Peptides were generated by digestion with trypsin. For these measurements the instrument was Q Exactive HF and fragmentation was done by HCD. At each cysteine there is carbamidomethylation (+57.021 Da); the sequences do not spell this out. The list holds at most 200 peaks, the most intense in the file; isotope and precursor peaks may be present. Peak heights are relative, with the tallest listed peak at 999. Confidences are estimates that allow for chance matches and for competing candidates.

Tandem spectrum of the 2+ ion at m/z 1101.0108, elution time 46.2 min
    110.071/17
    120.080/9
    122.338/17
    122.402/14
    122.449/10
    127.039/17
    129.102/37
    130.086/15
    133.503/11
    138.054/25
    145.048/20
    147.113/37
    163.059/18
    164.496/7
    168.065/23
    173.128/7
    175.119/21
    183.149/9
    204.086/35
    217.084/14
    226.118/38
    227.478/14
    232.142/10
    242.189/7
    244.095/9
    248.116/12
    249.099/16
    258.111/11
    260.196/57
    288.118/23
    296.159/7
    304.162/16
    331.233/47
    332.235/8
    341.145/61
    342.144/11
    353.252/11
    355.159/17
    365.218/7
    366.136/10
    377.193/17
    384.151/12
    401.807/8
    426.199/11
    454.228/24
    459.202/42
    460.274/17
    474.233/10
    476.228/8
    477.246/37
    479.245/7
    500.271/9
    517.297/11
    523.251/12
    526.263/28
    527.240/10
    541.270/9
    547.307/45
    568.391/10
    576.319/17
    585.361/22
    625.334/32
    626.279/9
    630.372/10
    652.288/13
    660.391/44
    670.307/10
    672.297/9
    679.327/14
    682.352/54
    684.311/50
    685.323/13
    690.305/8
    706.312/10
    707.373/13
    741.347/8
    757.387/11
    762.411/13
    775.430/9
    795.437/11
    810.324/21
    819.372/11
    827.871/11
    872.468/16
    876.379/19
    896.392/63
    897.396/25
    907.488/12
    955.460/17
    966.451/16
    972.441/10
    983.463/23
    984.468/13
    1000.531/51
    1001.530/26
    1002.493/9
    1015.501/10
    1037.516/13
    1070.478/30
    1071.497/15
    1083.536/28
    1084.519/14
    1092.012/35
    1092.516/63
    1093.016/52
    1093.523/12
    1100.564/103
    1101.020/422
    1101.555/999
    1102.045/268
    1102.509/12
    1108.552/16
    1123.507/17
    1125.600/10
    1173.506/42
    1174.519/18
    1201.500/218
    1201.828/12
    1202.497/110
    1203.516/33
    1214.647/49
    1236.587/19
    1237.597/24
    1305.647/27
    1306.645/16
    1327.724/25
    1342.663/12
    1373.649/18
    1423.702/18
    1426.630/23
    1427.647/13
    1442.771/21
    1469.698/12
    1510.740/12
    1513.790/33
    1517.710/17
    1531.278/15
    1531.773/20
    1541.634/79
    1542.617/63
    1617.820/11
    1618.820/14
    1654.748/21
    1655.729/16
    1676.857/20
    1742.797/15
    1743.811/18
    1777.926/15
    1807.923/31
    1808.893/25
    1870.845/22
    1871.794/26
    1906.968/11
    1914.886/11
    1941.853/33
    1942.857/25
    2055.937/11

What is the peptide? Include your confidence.
1. [+42.0106]-MERPQPDSSMPQDLSEALK (prob. 99%)

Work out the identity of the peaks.
147.11 = y1, 260.20 = y2, 331.23 = y3, 460.27 = y4, 547.31 = y5, 660.39 = y6, 775.43 = y7, 1000.53 = y9, 1305.65 = y12, 1517.71 = y14, 459.20 = b3, 684.31 = b5, 896.39 = b7, 1201.50 = b10, 1426.63 = b12, 1541.63 = b13, 827.87 = b14++, 1941.85 = b17, 129.10 = y1-H2O, 130.09 = y1-NH3, 1173.51 = a10, 1092.01 = precursor-H2O++, 1092.52 = precursor-NH3++, 1101.02 = precursor++, 288.12 = int(SEA), 341.15 = int(QPD), 454.23 = int(PQDL), 670.31 = int(PQDLSE), 332.24 = y3 M+1, 897.40 = b7 M+1, 1001.53 = y9 M+1, 1093.02 = precursor-NH3++ M+1, 1093.52 = precursor-NH3++ M+2, 1174.52 = a10 M+1, 1202.50 = b10 M+1, 1306.65 = y12 M+1, 1942.86 = b17 M+1